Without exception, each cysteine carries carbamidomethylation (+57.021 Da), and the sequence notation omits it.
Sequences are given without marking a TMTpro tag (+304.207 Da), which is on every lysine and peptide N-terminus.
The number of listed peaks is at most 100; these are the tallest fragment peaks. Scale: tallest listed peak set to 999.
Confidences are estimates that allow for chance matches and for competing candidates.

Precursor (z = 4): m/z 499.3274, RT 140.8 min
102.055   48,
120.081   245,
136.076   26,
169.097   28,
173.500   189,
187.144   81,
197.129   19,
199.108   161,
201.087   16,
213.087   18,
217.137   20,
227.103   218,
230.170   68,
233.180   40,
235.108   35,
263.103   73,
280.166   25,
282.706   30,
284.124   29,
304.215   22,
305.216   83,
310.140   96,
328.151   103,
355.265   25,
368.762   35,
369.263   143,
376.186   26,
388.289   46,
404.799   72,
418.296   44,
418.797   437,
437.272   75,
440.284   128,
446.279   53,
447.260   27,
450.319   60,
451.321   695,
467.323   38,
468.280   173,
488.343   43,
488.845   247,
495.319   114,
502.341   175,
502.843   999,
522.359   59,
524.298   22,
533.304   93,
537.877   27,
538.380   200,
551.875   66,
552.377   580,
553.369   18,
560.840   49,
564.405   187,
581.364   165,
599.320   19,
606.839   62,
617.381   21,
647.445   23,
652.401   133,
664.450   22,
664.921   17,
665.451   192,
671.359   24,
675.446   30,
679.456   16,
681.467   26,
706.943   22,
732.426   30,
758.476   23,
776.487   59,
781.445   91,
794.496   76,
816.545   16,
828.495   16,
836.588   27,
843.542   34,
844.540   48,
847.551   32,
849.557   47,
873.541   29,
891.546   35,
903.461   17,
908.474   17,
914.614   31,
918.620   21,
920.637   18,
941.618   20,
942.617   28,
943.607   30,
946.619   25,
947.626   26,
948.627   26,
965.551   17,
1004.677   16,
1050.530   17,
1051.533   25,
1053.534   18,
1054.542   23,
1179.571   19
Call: KVPAVPETLK (99%)
Chemical formula: C74[13C]21H163N15[15N]6O23; Precursor mass error: +2.4 ppm; Bond coverage: 9 of 9; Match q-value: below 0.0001; Protein: Large ribosomal subunit protein uL30 (Rpl7, P14148); Position in protein: 32-41; Species: Mus musculus; Precursor neutral mass: 1993.280 Da
Fragment assignments: immonium E 102.055; int PA 169.097; int VP 197.129; int PE-CO 199.108; int PE 227.103; y2^2+ 282.706; tag ion 305.216; int PET-H2O 310.140; int PET 328.151; b1^2+ 369.263; b2^2+ 418.797; y5-H2O^2+ 437.272; y5^2+ 446.279; y1 451.321; b3^2+ 467.323; b4^2+ 502.843; b5^2+ 552.377; y2 564.405; y3-H2O 647.445; y3 665.451; b8-H2O^2+ 706.943; y4-H2O 776.487; y4 794.496; b2 836.588; y5-H2O 873.541; y5 891.546; b4 1004.677

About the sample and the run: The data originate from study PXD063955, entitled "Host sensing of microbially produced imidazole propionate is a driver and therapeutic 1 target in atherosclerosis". The biological source of the sample is Mus musculus. The study tests whether the microbial metabolite imidazole propionate (ImP) drives atherosclerosis through the imidazoline-1 receptor in myeloid cells. Mouse bone marrow-derived macrophages and embryonic fibroblasts were treated in vitro with or without ImP (10 µM), with or without the receptor antagonist AGN192403, for 3 h, then analysed by proteomics and phosphoproteomics. The protease used was trypsin. MS2 spectra: HCD, acquired on Orbitrap Fusion.